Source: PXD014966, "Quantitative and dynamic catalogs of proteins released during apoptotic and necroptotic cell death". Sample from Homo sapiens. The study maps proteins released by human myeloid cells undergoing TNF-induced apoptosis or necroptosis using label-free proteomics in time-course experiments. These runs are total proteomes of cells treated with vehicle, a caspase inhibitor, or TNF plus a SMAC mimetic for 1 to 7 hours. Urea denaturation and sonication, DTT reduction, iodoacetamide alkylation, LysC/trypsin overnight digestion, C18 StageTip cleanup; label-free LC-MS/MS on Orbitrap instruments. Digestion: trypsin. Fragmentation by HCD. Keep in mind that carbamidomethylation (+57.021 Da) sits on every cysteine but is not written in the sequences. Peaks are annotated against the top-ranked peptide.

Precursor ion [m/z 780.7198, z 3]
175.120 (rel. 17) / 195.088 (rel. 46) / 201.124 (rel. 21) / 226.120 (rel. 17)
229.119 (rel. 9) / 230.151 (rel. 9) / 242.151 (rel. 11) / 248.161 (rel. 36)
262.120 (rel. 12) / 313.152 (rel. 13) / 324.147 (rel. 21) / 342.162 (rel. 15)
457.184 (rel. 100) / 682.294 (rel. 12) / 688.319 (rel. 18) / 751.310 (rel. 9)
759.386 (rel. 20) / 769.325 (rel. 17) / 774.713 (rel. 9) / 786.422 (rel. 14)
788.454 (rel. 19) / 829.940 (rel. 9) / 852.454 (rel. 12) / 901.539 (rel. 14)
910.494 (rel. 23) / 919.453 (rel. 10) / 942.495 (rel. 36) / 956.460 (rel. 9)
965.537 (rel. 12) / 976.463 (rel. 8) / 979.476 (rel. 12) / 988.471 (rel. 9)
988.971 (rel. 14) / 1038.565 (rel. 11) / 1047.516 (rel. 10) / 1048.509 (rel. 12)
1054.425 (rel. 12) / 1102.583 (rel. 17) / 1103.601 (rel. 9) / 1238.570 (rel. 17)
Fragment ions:
  248.161 y2 +TK
  852.454 y8
  965.537 y9 +I
  786.422 y14^2
  829.940 y15^2 +S
  942.495 y17^2 +PQ
  195.088 b2 +HG
  342.162 b3 +F
  457.184 b4 +D
  682.294 b6 +PQ
  769.325 b7 +S
  979.476 b9 +PL
  1238.570 b11 +CV
  688.319 b12^2 +H
  230.151 y2-H2O
  788.454 y8-CH4SO
  901.539 y9-CH4SO
  910.494 y17-CH4SO^2
  324.147 b3-H2O
  751.310 b7-H2O
  988.471 b18-H2O^2
  988.971 b18-NH3^2
  759.386 precursor-CH4SO^3
  774.713 precursor-H2O^3
  201.124 int(LS)
  226.120 int(PQ)
  313.152 int(PQS)
Top hit: HGFDPQSPLCVHIM[Oxidation]LSGTVTK
Confidence: almost certain, 99%
Modifications: oxidation on M14
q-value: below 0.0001
Protein: Protein CREG1 (CREG1, O75629)
Organism: Homo sapiens
Residues the ladder does not order: H1-G2, P5-Q6, P8-L9, C10-V11, M14-V19, T20-K21